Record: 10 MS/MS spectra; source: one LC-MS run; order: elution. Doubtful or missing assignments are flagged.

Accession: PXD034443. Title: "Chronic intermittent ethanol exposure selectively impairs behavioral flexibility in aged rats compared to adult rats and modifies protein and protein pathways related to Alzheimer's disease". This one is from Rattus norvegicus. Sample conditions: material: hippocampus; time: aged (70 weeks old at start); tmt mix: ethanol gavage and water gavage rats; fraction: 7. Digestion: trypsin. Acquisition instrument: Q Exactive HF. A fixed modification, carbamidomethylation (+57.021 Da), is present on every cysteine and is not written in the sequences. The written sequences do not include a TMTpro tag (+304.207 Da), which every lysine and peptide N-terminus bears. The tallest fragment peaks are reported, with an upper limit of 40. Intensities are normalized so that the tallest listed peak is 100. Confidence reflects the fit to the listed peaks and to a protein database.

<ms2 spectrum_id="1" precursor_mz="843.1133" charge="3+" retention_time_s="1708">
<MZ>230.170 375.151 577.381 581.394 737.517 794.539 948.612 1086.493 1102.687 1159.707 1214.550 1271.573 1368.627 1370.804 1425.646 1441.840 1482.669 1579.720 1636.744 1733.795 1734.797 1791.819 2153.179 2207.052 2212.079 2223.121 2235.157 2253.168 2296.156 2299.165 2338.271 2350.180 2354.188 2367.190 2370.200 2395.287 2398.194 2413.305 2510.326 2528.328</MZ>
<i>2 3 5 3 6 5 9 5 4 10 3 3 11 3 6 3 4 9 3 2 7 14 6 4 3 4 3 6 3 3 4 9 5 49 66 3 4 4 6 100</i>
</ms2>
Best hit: KGPGPGGPGGAGGAR(me)GGAGGGPSGD [75%]
Labelled peaks:
* 375.151 = y4+
* 737.517 = b1+
* 794.539 = b2+
* 948.612 = b4+
* 1086.493 = y14+
* 1102.687 = b6+
* 1159.707 = b7+
* 1214.550 = y16+
* 1271.573 = y17+
* 1368.627 = y18+
* 1370.804 = b10+
* 1425.646 = y19+
* 1441.840 = b11+
* 1482.669 = y20+
* 1579.720 = y21+
* 1636.744 = y22+
* 1733.795 = y23+
* 2153.179 = b21+

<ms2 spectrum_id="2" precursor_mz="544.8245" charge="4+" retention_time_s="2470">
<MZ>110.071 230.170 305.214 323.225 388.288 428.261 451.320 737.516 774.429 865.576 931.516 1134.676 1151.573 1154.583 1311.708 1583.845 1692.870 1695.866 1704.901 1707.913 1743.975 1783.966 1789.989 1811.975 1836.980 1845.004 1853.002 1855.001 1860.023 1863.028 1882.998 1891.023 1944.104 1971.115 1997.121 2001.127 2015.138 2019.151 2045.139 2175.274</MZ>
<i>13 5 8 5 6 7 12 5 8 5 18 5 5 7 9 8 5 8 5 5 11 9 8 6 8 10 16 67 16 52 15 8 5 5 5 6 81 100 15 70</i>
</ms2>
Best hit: not identified

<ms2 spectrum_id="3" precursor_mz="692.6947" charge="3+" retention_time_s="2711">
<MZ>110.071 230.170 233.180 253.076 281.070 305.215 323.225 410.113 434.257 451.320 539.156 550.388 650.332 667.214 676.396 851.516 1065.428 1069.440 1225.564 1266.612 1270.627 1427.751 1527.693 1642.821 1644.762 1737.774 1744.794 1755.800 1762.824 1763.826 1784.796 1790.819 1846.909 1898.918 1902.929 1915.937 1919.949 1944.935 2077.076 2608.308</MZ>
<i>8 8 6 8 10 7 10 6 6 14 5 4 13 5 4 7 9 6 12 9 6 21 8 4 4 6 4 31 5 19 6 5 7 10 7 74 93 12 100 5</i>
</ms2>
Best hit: ESEPQAAADATEVK with a sodium ion in place of a proton (+21.982 Da) (unlocalised) [40%]
Labelled peaks:
* 305.215 = tag ion
* 434.257 = b1+
* 451.320 = y1+
* 550.388 = y2+
* 650.332 = b3+
* 851.516 = y5+
* 1225.564 = b9+
* 1642.821 = y13+

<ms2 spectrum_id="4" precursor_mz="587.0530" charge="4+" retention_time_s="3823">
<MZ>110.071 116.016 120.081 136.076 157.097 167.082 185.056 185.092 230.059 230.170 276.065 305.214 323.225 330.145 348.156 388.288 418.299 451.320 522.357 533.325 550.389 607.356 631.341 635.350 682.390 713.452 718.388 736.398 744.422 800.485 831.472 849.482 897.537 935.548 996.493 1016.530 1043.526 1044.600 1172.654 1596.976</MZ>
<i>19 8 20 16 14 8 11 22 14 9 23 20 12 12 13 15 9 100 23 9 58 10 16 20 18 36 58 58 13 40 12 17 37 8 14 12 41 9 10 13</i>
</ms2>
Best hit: GCITIIGGGDTAT(-h2o)CCAK [25%]; GCITIIGGGDT(-h2o)ATCCAK [5%]; GCITIIGGGD(-h2o)TATCCAK [5%]
Localization is not certain.
Labelled peaks (top candidate):
* 305.214 = tag ion
* 451.320 = y1+
* 522.357 = y2+
* 607.356 = a3+
* 635.350 = b3+
* 682.390 = y3+
* 718.388 = b4-H2O+
* 736.398 = b4+
* 831.472 = b5-H2O+
* 849.482 = b5+
* 996.493 = y6+

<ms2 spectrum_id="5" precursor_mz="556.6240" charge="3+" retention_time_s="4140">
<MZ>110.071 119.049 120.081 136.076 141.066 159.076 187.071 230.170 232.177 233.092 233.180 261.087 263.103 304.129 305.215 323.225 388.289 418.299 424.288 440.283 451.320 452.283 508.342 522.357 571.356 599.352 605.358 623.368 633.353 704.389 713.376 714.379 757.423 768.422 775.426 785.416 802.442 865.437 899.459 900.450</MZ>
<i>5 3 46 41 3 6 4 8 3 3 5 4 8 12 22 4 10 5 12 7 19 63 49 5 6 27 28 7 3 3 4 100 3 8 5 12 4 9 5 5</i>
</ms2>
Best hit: FFDAN(-nh3)YDGK [60%]
Labelled peaks:
* 120.081 = imm F
* 136.076 = imm Y
* 159.076 = int. DA-CO
* 187.071 = int. DA
* 233.092 = int. N(-nh3)Y-CO
* 261.087 = int. N(-nh3)Y
* 263.103 = int. FD
* 305.215 = tag ion
* 424.288 = a1+
* 451.320 = y1+
* 452.283 = b1+
* 508.342 = y2+
* 571.356 = a2+
* 599.352 = b2+
* 605.358 = y3-H2O+
* 623.368 = y3+
* 714.379 = b3+
* 757.423 = a4+
* 768.422 = y4-H2O+
* 785.416 = b4+
* 865.437 = y5-H2O+

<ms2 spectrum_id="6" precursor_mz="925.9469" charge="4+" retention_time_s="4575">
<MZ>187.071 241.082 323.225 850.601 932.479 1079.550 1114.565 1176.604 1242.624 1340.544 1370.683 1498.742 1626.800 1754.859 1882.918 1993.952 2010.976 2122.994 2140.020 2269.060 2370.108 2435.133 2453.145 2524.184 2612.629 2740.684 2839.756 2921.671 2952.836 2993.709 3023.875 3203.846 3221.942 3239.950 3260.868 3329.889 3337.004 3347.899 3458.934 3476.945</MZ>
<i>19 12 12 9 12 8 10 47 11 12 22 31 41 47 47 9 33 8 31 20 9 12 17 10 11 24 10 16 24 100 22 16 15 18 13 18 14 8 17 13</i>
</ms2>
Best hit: AACEQLHQQQQQQQEETTAATLLLQGEEEG [90%]
Cleavages seen: 11 of 29; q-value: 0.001; Stretches of unproven order: A1-H7, T18-G30
Labelled peaks:
* 187.071 = y2-H2O+
* 1114.565 = b7+
* 1242.624 = b8+
* 1370.683 = b9+
* 1498.742 = b10+
* 1626.800 = b11+
* 1754.859 = b12+
* 1882.918 = b13+
* 1993.952 = b14-NH3+
* 2010.976 = b14+
* 2122.994 = b15-NH3+
* 2140.020 = b15+
* 2269.060 = b16+
* 2370.108 = b17+
* 2453.145 = b18-H2O+
* 2524.184 = b19-H2O+

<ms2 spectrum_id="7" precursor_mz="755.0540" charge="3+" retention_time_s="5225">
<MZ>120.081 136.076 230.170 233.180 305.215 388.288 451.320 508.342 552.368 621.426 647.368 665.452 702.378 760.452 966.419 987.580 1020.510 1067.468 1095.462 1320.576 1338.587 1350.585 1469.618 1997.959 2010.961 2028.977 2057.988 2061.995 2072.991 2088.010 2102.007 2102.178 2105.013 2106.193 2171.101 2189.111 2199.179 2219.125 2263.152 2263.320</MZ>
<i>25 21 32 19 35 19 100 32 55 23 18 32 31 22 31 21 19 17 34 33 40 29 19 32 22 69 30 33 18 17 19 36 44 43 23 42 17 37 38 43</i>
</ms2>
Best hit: SFYPEEVSSMVLTK plus a calcium ion in place of two protons (+37.947 Da), site not determined [40%]
Labelled peaks:
* 120.081 = imm F
* 136.076 = imm Y
* 305.215 = tag ion
* 451.320 = y1+
* 552.368 = y2+
* 665.452 = y3+
* 702.378 = b3+
* 966.419 = b5+
* 1067.468 = a6+
* 1095.462 = b6+
* 1350.585 = b9-H2O+
* 2263.152 = p+

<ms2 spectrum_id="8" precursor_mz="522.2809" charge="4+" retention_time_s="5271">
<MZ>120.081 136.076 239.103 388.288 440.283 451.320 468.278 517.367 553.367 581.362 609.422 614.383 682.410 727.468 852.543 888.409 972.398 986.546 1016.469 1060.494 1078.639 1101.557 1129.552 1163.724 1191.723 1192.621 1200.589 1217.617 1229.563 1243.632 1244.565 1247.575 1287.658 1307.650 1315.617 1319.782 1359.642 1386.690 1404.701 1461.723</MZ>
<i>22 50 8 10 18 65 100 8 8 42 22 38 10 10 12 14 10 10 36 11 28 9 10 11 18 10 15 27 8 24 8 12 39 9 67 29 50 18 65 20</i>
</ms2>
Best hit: YITPDQLADLYK, carrying a calcium ion in place of two protons (+37.947 Da) at an undetermined site [90%]
Labelled peaks:
* 136.076 = imm Y
* 440.283 = a1+
* 451.320 = y1+
* 468.278 = b1+
* 553.367 = a2+
* 581.362 = b2+
* 614.383 = y2+
* 682.410 = b3+
* 727.468 = y3+
* 1192.621 = y7+
* 1307.650 = y8+
* 1359.642 = b9+
* 1386.690 = y9-H2O+
* 1404.701 = y9+

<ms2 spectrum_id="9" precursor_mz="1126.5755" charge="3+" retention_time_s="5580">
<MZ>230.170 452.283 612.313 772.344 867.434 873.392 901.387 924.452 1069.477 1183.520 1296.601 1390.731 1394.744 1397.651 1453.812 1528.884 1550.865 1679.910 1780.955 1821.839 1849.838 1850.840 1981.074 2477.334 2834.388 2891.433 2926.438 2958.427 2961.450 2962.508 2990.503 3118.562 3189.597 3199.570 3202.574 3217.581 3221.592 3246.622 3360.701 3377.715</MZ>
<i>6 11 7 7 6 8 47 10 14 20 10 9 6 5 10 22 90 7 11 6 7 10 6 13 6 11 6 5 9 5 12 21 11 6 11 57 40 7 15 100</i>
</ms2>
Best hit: no confident match

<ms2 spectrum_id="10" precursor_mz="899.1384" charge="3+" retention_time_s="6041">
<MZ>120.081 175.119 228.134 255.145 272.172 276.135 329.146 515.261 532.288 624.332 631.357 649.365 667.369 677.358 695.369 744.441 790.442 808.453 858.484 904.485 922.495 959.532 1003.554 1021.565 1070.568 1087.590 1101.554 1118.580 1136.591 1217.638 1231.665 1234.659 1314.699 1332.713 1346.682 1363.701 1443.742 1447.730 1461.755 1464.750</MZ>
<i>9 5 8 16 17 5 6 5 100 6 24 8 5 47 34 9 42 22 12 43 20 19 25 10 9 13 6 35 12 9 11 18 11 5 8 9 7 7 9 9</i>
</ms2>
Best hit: FDGALNVD(-h2o)LTEFQTNLVPYPR [55%]; FD(-h2o)GALNVDLTEFQTNLVPYPR [15%]
Localization is not certain.
Labelled peaks (top candidate):
* 120.081 = imm F
* 175.119 = y1+
* 228.134 = int. LN
* 255.145 = y2-NH3+
* 272.172 = y2+
* 276.135 = int. FQ
* 515.261 = y4-NH3+
* 532.288 = y4+
* 624.332 = b3+
* 631.357 = y5+
* 667.369 = a4+
* 677.358 = b4-H2O+
* 695.369 = b4+
* 744.441 = y6+
* 790.442 = b5-H2O+
* 808.453 = b5+
* 858.484 = y7+
* 904.485 = b6-H2O+
* 922.495 = b6+
* 959.532 = y8+
* 1003.554 = b7-H2O+
* 1021.565 = b7+
* 1070.568 = y9-NH3+
* 1087.590 = y9+
* 1101.554 = b8-NH3+
* 1118.580 = b8+
* 1217.638 = y10-NH3+
* 1231.665 = b9+
* 1234.659 = y10+
* 1314.699 = b10-H2O+
* 1332.713 = b10+
* 1346.682 = y11-NH3+
* 1363.701 = y11+
* 1443.742 = b11-H2O+
* 1447.730 = y12-NH3+
* 1461.755 = b11+
* 1464.750 = y12+